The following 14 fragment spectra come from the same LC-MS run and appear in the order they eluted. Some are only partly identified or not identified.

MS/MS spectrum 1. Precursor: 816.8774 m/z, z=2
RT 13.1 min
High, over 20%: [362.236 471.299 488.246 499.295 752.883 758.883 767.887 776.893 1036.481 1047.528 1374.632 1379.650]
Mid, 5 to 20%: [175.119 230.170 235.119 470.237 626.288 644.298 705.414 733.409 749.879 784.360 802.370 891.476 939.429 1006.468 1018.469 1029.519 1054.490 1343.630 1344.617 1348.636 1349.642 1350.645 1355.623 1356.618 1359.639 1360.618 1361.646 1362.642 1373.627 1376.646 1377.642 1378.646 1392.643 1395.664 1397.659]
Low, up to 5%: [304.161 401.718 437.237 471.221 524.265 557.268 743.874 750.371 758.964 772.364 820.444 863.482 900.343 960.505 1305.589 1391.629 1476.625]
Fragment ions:
175.119,y1
235.119,internal HP
304.161,y2
362.236,b1
437.237,b6-H2O^2+
470.237,y4-H2O
471.221,y4-NH3
471.299,a2
488.246,y4
499.295,b2
524.265,b8-H3PO4^2+
557.268,y5-H3PO4
644.298,y6-H3PO4
705.414,a4
733.409,b4
767.887,parent-H3PO4^2+
802.370,y8-H3PO4
820.444,b5
863.482,a6
891.476,b6
900.343,y8
939.429,y9-H3PO4
960.505,b7-H2O
1036.481,y10-H3PO4
1047.528,b8-H3PO4
Top candidate: [TMTpro]-GHPHSASS[Phospho]PSER (very strong, 98%)
Theoretical neutral mass: 1631.7378 Da | Source protein: Condensin complex subunit 2 (NCAPH, Q15003) | Protein positions: 21-32 | Precursor neutral mass: 1631.740 Da

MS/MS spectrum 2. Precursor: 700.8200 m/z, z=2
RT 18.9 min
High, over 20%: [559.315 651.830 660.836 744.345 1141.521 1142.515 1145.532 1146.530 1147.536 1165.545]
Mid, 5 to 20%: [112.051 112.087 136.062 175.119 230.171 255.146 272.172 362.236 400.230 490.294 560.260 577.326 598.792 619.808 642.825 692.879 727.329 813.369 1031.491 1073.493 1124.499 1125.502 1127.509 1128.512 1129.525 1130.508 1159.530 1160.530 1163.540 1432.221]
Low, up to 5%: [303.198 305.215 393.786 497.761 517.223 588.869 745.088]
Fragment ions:
112.087,immonium R-NH3
175.119,y1
255.146,y2-NH3
272.172,y2
305.215,intact tag
362.236,b1
400.230,y3
490.294,b2
559.315,b3-H3PO4
560.260,y4
651.830,parent-H3PO4^2+
744.345,y6
813.369,y7-H3PO4
1031.491,b7-H3PO4
Top candidate: [TMTpro]-GQS[Phospho]PSC[Carbamidomethyl]QPR (very strong, 98%)
Theoretical neutral mass: 1399.6240 Da | Source protein: FERM and PDZ domain-containing protein 3 (FRMPD3, Q5JV73) | Protein positions: 1160-1168 | Precursor neutral mass: 1399.625 Da

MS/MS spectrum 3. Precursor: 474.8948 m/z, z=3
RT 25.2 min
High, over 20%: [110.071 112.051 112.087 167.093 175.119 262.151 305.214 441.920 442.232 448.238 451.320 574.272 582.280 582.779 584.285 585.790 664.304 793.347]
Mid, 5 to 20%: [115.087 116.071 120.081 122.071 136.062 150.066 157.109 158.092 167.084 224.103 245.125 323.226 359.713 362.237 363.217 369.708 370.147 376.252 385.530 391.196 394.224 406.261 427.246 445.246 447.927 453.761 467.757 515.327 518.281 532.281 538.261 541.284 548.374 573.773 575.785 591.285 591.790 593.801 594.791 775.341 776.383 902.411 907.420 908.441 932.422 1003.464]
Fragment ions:
112.087,immonium R-NH3
120.081,immonium F
157.109,y1-H2O
158.092,y1-NH3
175.119,y1
245.125,y2-NH3
262.151,y2
305.214,intact tag
359.713,b4^2+
376.252,b1
391.196,y3
394.224,b5-H3PO4^2+
442.232,parent-H3PO4^3+
467.757,b6-H3PO4^2+
515.327,b2-NH3
532.281,b7-H3PO4^2+
538.261,y4
664.304,y6-H3PO4
793.347,y7-H3PO4
Top candidate: [TMTpro]-AREGS[Phospho]FESR (very strong, 99%)
Theoretical neutral mass: 1421.6625 Da | Source protein: 1-phosphatidylinositol 4,5-bisphosphate phosphodiesterase gamma-1 (PLCG1, P19174) | Protein positions: 1244-1252 | Precursor neutral mass: 1421.663 Da

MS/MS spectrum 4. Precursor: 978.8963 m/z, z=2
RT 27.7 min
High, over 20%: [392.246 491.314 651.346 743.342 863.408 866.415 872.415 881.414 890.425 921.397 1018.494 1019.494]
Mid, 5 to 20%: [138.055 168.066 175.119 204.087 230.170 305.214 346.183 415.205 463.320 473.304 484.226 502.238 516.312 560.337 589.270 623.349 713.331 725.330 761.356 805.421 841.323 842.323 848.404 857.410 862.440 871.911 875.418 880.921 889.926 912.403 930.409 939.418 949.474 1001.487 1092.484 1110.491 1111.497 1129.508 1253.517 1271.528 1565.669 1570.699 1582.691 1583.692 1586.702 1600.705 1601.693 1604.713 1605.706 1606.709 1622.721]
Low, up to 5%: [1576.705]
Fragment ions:
175.119,y1
305.214,intact tag
346.183,y4
392.246,b1
415.205,y5-H3PO4
463.320,a2
473.304,b2-H2O
491.314,b2
502.238,y6-H3PO4
589.270,y7-H3PO4
623.349,a3
651.346,b3
743.342,y9-H3PO4
805.421,b5
841.323,y9
862.440,b6
949.474,b7
1018.494,b8-H3PO4
1019.494,b8-H3PO4 isotope
Top candidate: [TMTpro]-SVC[Carbamidomethyl]PGGSS[Phospho]PGSSS[Phospho]GGGR (strong, 90%); or [TMTpro]-SVC[Carbamidomethyl]PGGSS[Phospho]PGSS[Phospho]SGGGR (very weak, 5%)
Theoretical neutral mass: 1955.7770 Da | Source protein: Ankyrin repeat domain-containing protein SOWAHC (SOWAHC, Q53LP3) | Protein positions: 219-235 | Precursor neutral mass: 1955.778 Da

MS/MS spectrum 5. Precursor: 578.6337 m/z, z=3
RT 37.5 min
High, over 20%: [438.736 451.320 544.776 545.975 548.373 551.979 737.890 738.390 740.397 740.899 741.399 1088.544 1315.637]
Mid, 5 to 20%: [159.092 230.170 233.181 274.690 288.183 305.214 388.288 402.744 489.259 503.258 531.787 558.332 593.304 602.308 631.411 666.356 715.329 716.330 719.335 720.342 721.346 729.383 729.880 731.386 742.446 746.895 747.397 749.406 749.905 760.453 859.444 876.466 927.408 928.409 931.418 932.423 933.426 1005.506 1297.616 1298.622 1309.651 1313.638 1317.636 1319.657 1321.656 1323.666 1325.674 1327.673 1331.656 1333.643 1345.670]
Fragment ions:
159.092,immonium W
274.690,y2^2+
288.183,b2^2+
305.214,intact tag
438.736,b4^2+
451.320,y1
503.258,b5^2+
544.776,b6-H3PO4^2+
545.975,parent-H3PO4^3+
548.373,y2
558.332,b2-NH3
593.304,b7-H3PO4^2+
631.411,y3-H3PO4
729.383,y3
760.453,y4-H3PO4
859.444,b4-NH3
876.466,b4
1005.506,b5
1088.544,b6-H3PO4
1297.616,y7-H2O
1298.622,y7-NH3
1315.637,y7
Top candidate: [TMTpro]-NRWDET[Phospho]PK[TMTpro] (very strong, 99%)
Theoretical neutral mass: 1732.8795 Da | Source protein: Splicing factor 3B subunit 1 (SF3B1, O75533) | Protein positions: 291-298 | Precursor neutral mass: 1732.879 Da

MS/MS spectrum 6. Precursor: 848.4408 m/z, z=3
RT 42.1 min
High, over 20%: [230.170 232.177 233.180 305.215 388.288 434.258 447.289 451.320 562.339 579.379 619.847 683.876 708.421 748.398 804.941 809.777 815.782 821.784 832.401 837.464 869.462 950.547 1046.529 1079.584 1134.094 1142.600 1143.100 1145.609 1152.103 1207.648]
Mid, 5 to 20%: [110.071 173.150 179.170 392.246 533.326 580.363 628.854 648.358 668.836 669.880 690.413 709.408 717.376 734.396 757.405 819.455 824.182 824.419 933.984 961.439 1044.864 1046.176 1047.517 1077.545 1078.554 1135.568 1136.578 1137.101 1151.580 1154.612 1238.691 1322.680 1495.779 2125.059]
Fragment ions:
305.215,intact tag
392.246,b1
447.289,b3-H3PO4^2+
451.320,y1
562.339,b5-H3PO4^2+
579.379,y2
619.847,b6-H3PO4^2+
648.358,b7-H3PO4^2+
668.836,b6^2+
683.876,b8-H3PO4^2+
690.413,y3-H2O
708.421,y3
748.398,b9-H3PO4^2+
804.941,b10-H3PO4^2+
815.782,parent-H3PO4^3+
819.455,y4-H2O
837.464,y4
869.462,b11-H3PO4^2+
933.984,b12-H3PO4^2+
950.547,y5
1079.584,y6
1207.648,y8
1238.691,b6-H3PO4
1322.680,y9
1495.779,b9-H3PO4
Top candidate: [TMTpro]-SK[TMTpro]S[Phospho]TEDGAELEEQK[TMTpro] (strong, 85%); or [TMTpro]-S[Phospho]K[TMTpro]STEDGAELEEQK[TMTpro] (very weak, 10%)
Theoretical neutral mass: 2542.2985 Da | Source protein: Protein AHNAK2 (AHNAK2, Q8IVF2) | Protein positions: 5712-5725 | Precursor neutral mass: 2542.301 Da

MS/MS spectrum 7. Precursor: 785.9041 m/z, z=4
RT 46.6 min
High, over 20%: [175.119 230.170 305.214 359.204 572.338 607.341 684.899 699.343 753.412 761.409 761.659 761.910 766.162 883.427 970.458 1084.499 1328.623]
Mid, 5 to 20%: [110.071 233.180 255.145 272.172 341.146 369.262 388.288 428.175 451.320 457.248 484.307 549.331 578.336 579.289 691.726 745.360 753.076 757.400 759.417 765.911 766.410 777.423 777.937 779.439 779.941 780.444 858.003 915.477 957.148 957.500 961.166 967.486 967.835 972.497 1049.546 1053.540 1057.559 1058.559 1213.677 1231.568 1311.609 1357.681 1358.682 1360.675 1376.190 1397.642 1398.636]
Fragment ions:
175.119,y1
255.145,y2-NH3
272.172,y2
305.214,intact tag
341.146,internal PQD
359.204,y3
369.262,b1^2+
428.175,internal SPQD
484.307,b3^2+
549.331,b6^3+
607.341,b5^2+
699.343,y6
761.409,parent-H3PO4^4+
761.659,parent-H3PO4^4+ isotope
761.910,parent-H3PO4^4+ 2nd isotope
858.003,b7-H3PO4^2+
883.427,y8
915.477,y14-H3PO4^2+
957.148,b17^3+
970.458,y9
1084.499,y10
1213.677,b5
1231.568,y11
1328.623,y12
1397.642,y13-H3PO4
1398.636,y13-H3PO4 isotope
Top candidate: [TMTpro]-K[TMTpro]TEMDK[TMTpro]S[Phospho]PFNSPSPQDSPR (very strong, 99%)
Theoretical neutral mass: 3139.5831 Da | Source protein: Nuclear factor 1 C-type (NFIC, P08651) | Protein positions: 327-345 | Precursor neutral mass: 3139.587 Da

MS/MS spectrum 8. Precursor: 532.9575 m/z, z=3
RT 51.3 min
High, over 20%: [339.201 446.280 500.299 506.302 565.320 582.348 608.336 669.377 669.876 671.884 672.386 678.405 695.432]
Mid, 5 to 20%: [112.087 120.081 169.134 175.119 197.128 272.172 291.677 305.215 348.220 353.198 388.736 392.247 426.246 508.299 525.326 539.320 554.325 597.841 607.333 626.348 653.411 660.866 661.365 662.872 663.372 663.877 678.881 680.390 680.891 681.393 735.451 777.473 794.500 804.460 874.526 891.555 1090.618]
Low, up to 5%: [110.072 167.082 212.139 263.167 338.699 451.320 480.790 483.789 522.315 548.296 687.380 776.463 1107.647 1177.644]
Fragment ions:
112.087,immonium R-NH3
120.081,immonium F
169.134,internal PV-CO
175.119,y1
197.128,internal PV
263.167,y4^2+
272.172,y2
291.677,y5^2+
305.215,intact tag
348.220,y6^2+
392.247,b1
446.280,y8^2+
480.790,y9-H3PO4^2+
500.299,parent-H3PO4^3+
508.299,y4-NH3
525.326,y4
539.320,b2
554.325,y10-H3PO4^2+
565.320,y5-NH3
582.348,y5
608.336,b3-H3PO4
678.405,y6-NH3
695.432,y6
777.473,y7-NH3
794.500,y7
804.460,b5-H3PO4
874.526,y8-NH3
891.555,y8
1107.647,y10-H3PO4
Top candidate: [TMTpro]-SFS[Phospho]PVLGPRPR (very strong, 99%)
Theoretical neutral mass: 1595.8510 Da | Source protein: Palmitoyltransferase ZDHHC8 (ZDHHC8, Q9ULC8) | Protein positions: 524-534 | Precursor neutral mass: 1595.851 Da

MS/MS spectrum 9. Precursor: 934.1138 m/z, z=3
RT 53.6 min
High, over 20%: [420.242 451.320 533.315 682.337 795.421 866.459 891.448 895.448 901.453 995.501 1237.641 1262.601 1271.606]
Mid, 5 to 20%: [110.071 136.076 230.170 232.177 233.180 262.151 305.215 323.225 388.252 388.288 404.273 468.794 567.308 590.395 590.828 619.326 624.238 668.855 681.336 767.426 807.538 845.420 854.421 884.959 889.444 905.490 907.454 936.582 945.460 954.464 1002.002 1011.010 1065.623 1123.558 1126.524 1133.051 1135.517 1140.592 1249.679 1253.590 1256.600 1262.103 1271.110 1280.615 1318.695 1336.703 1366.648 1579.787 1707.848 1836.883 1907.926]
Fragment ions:
305.215,intact tag
404.273,y4^2+
420.242,b1
451.320,y1
468.794,y5^2+
533.315,y6^2+
567.308,b2
590.395,y2-NH3
590.828,y7^2+
668.855,y9-H3PO4^2+
682.337,b3
767.426,a4
795.421,b4
807.538,y4
854.421,y12-H3PO4^2+
866.459,b5
901.453,parent-H3PO4^3+
936.582,y5
954.464,y14-H3PO4^2+
995.501,b6
1011.010,y15-H3PO4^2+
1065.623,y6
1123.558,b7
1126.524,b17-H3PO4^2+
1249.679,y8-H3PO4
1336.703,y9-H3PO4
1366.648,b9
1579.787,y11-H3PO4
1707.848,y12-H3PO4
1836.883,y13-H3PO4
1907.926,y14-H3PO4
Top candidate: [TMTpro]-DFDIAEQNESS[Phospho]DEESLRK[TMTpro] (strong, 85%); or [TMTpro]-DFDIAEQNES[Phospho]SDEESLRK[TMTpro] (very weak, 15%)
Theoretical neutral mass: 2799.3097 Da | Source protein: DnaJ homolog subfamily C member 1 (DNAJC1, Q96KC8) | Protein positions: 470-487 | Precursor neutral mass: 2799.320 Da

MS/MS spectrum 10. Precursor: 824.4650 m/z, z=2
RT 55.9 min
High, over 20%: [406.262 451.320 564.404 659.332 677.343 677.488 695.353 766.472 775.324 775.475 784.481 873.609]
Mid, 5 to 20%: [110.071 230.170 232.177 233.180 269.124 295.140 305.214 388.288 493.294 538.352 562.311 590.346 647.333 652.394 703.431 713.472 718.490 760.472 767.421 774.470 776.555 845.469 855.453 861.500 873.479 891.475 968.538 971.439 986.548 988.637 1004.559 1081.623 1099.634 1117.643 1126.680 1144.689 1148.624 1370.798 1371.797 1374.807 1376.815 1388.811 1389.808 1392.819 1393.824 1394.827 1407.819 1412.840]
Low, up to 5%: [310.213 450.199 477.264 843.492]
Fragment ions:
305.214,intact tag
310.213,internal PVL
406.262,b1
451.320,y1
493.294,b2
562.311,b3-H3PO4
564.404,y2
677.343,b4-H3PO4
677.488,y3
775.324,b4
775.475,parent-H3PO4^2+
776.555,y4
873.609,y5
971.439,b6
986.548,b7-H3PO4
988.637,y6
1099.634,b8-H3PO4
1144.689,y8-H3PO4
Top candidate: [TMTpro]-TSS[Phospho]DPVLLK[TMTpro] (very strong, 98%)
Theoretical neutral mass: 1646.9141 Da | Source protein: SH2 domain-containing protein 3A (SH2D3A, Q9BRG2) | Protein positions: 178-186 | Precursor neutral mass: 1646.915 Da

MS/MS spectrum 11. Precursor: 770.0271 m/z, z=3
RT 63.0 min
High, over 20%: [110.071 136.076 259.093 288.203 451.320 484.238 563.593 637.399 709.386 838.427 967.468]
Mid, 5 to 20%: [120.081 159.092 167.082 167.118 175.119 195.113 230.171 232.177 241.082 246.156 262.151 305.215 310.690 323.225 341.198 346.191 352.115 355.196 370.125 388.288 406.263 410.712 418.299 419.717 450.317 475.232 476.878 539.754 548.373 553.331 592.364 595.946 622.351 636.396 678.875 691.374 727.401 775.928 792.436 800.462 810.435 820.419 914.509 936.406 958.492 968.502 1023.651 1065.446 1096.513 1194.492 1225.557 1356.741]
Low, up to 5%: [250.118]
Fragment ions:
120.081,immonium F
136.076,immonium Y
159.092,immonium W
241.082,internal EE-H2O
259.093,internal EE
305.215,intact tag
310.690,y2-NH3^2+
406.263,b1
451.320,y1
553.331,b2
622.351,b3-H3PO4
637.399,y2
709.386,b4-H3PO4
800.462,y3
838.427,b5-H3PO4
914.509,y4
936.406,b5
967.468,b6-H3PO4
1065.446,b6
1096.513,b7-H3PO4
1194.492,b7
1225.557,b8-H3PO4
Top candidate: [TMTpro]-TFS[Phospho]SEEEEANYWK[TMTpro] (moderate, 75%); or [TMTpro]-TFSS[Phospho]EEEEANYWK[TMTpro] (very weak, 25%)
Source protein: Nuclear distribution protein nudE homolog 1 (NDE1, Q9NXR1) | Protein positions: 7-19 | Precursor neutral mass: 2307.059 Da

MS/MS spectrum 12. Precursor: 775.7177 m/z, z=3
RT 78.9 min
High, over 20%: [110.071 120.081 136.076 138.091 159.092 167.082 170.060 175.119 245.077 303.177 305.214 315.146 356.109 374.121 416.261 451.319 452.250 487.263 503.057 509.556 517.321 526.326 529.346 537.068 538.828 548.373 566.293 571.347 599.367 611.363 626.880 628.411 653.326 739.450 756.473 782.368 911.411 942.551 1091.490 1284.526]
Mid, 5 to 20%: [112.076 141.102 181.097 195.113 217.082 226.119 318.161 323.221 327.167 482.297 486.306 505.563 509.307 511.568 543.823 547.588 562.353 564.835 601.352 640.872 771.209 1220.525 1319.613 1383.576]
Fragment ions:
159.092,immonium W
175.119,y1
303.177,y3
305.214,intact tag
356.109,internal EED-H2O
374.121,internal EED
416.261,y4
452.250,b1
529.346,y5
566.293,b2
628.411,y6
653.326,b3
739.450,y7-NH3
756.473,y7
782.368,b4
911.411,b5
942.551,y8
1220.525,b8-CH4SO
1284.526,b8
Top candidate: [TMTpro]-M[Oxidation]NSEEEDEVWQVIIGAR (very strong, 99%)
Theoretical neutral mass: 2324.1279 Da | Source protein: Diablo IAP-binding mitochondrial protein (DIABLO, Q9NR28) | Protein positions: 124-140 | Precursor neutral mass: 2324.131 Da

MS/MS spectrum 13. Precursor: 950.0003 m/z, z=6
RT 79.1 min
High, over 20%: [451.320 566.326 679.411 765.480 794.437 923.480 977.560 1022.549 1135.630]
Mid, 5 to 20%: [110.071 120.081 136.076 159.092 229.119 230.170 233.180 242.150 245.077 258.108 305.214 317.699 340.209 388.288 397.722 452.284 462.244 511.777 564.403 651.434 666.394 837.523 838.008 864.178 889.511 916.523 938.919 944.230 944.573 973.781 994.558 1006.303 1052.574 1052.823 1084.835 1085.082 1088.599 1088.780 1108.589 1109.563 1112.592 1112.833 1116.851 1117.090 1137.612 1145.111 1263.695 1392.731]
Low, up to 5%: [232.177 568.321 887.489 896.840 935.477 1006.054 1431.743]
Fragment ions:
110.071,immonium H
120.081,immonium F
159.092,immonium W
229.119,internal ID
242.150,internal LQ
245.077,internal DE
258.108,internal QE
305.214,intact tag
451.320,y1
452.284,b1
564.403,y2
566.326,b2
651.434,y3
679.411,b3
765.480,y4
794.437,b4
838.008,y10-H3PO4^2+
896.840,y16^3+
923.480,b5
977.560,y6
994.558,a6
1022.549,b6
1135.630,b7
1263.695,b8
1392.731,b9
Top candidate: [TMTpro]-FNIDEVLQEWEAEHGK[TMTpro]EETNGPSNQK[TMTpro]PVK[TMTpro]S[Phospho]PDNSIK[TMTpro] (moderate, 80%)
Precursor neutral mass: 5693.958 Da

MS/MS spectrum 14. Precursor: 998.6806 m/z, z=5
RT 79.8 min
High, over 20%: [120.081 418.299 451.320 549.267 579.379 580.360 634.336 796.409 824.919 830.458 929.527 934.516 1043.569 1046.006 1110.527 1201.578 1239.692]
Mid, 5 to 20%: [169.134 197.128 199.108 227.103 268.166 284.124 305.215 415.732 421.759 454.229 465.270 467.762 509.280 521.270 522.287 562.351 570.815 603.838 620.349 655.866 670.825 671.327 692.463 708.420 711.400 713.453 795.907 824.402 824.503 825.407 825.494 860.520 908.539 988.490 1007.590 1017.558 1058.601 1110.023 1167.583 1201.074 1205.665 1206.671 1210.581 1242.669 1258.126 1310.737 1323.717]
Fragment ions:
120.081,immonium F
284.124,internal PEG
305.215,intact tag
451.320,y1
467.762,y5^2+
509.280,y6-H3PO4^2+
549.267,y6-H2O^2+
562.351,y2-H2O
580.360,y2
670.825,y8^2+
671.327,y8^2+ isotope
708.420,y3
711.400,b4
795.907,b12^2+
796.409,b12^2+ isotope
934.516,y5
1017.558,y6-H3PO4
1058.601,b7
1110.023,b18^2+
1110.527,b18^2+ isotope
1201.074,b20-H3PO4^2+
1205.665,b8
1206.671,b8 isotope
1242.669,y8-H3PO4
Top candidate: [TMTpro]-FATSLPHFPGC[Carbamidomethyl]AGPTEDELS[Phospho]LPEGPSVPSSSLPQT[Phospho]PEQEK[TMTpro] (very weak, 35%); or [TMTpro]-FATSLPHFPGC[Carbamidomethyl]AGPTEDELSLPEGPS[Phospho]VPSSSLPQT[Phospho]PEQEK[TMTpro] (very weak, 15%); or [TMTpro]-FATSLPHFPGC[Carbamidomethyl]AGPTEDELSLPEGPSVPS[Phospho]SSLPQT[Phospho]PEQEK[TMTpro] (very weak, 15%); or [TMTpro]-FATSLPHFPGC[Carbamidomethyl]AGPTEDELSLPEGPSVPSS[Phospho]SLPQT[Phospho]PEQEK[TMTpro] (very weak, 10%)
Precursor neutral mass: 4988.367 Da

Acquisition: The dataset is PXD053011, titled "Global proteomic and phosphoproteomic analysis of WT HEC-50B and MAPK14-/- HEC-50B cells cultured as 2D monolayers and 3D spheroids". Sample species: Homo sapiens. Proteins were digested with trypsin. These are HCD spectra acquired on Orbitrap Exploris 480.